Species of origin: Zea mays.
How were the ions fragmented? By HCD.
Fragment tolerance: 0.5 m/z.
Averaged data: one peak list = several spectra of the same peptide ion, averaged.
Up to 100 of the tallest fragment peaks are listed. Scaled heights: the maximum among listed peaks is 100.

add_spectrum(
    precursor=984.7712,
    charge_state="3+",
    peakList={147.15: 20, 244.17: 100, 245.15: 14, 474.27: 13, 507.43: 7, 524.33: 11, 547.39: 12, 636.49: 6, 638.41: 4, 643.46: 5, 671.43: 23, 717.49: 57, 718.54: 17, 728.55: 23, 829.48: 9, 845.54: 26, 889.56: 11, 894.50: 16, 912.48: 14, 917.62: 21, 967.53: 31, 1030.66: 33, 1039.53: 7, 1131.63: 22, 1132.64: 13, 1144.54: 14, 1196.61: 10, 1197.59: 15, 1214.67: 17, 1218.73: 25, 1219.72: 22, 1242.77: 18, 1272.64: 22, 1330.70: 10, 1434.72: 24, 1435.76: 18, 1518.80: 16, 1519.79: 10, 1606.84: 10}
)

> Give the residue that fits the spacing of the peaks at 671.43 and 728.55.
gap=57.12; residue=glycine (G); residue mass=57.02

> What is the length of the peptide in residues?
The peptide has 30 residues.

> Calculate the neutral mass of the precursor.
2951.292 Da, found by subtracting 1.00728 from the m/z and multiplying the difference by 3.

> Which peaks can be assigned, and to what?
y1 = 147.15 | y2 = 244.17 | b5-NH3 = 507.43 | b5 = 524.33 | y5 = 547.39 | b14++ = 636.49 | a6 = 643.46 | b6 = 671.43 | y7 = 717.49 | y7 M+1 = 718.54 | b7 = 728.55 | y8 = 845.54 | b9-H2O = 894.50 | b9 = 912.48 | y10 = 1030.66 | b11-NH3 = 1039.53 | y11 = 1131.63 | y11 M+1 = 1132.64 | b13-H2O = 1196.61 | b13-NH3 = 1197.59 | b13 = 1214.67 | y12 = 1218.73 | y12 M+1 = 1219.72 | b15 = 1434.72 | b15 M+1 = 1435.76 | y15 = 1518.80 | y15 M+1 = 1519.79 | b17 = 1606.84

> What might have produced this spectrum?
{"NANSHFGPSGSSAGYGDQSTNAQLGSTDPK": "99%"}

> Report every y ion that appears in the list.
y1, y2, y5, y7, y8, y10, y11, y12 and y15.

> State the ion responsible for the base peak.
The peak at m/z 244.17 is assigned to y2, which represents the last 2 residues (PK), charge 1+.

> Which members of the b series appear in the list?
b5, b6, b7, b9, b13, b14, b15 and b17.

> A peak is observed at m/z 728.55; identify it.
m/z 728.55 represents b7, namely the first 7 residues (NANSHFG), charge 1+.